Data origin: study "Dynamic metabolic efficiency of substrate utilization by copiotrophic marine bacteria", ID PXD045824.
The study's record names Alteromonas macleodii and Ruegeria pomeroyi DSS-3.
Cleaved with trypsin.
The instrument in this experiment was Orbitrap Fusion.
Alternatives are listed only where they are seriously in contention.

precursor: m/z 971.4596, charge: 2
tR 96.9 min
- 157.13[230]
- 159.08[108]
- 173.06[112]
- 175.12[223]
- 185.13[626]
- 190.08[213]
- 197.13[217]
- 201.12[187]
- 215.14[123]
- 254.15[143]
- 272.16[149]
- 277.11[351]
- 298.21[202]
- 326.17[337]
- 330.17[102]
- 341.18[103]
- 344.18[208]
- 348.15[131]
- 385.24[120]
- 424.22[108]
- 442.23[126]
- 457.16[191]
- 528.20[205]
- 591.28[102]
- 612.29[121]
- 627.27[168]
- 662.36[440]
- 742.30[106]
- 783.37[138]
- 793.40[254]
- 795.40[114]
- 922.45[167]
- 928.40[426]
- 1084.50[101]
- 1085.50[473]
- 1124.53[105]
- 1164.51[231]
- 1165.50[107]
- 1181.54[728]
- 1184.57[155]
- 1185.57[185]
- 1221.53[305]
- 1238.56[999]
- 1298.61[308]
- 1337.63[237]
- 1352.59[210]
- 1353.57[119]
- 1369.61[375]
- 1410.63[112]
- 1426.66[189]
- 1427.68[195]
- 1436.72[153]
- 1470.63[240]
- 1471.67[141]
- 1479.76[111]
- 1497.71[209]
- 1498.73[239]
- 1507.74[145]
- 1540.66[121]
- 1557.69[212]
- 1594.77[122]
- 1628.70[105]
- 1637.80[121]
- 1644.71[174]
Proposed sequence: IALSSTMGPGVSVDVASASGN with a sodium ion in place of a proton (+21.982 Da) (unlocalised)
Match probability: 45%
Other possibilities: IAISSTMGPGVSVDVASASGN with a sodium ion in place of a proton (+21.982 Da); the site is not settled, probability 45%
These differ only by I and L, which have the same mass.
Fragment ions, taking the likeliest candidate: 190.08 (y2) | 277.11 (y3) | 348.15 (y4) | 742.30 (y8) | 928.40 (y10) | 1084.50 (y12) | 1181.54 (y13) | 1238.56 (y14) | 1369.61 (y15) | 1470.63 (y16) | 1557.69 (y17) | 1644.71 (y18) | 185.13 (b2) | 298.21 (b3) | 385.24 (b4) | 1337.63 (b14) | 1436.72 (b15) | 1507.74 (b16) | 1594.77 (b17) | 173.06 (y2-NH3) | 1164.51 (y13-NH3) | 1221.53 (y14-NH3) | 1352.59 (y15-NH3) | 1540.66 (y17-NH3) | 157.13 (a2) | 1479.76 (a16) | 159.08 (internal AS) | 201.12 (internal LS) | 254.15 (internal PGV) | 272.16 (internal ALS) | 341.18 (internal PGVS)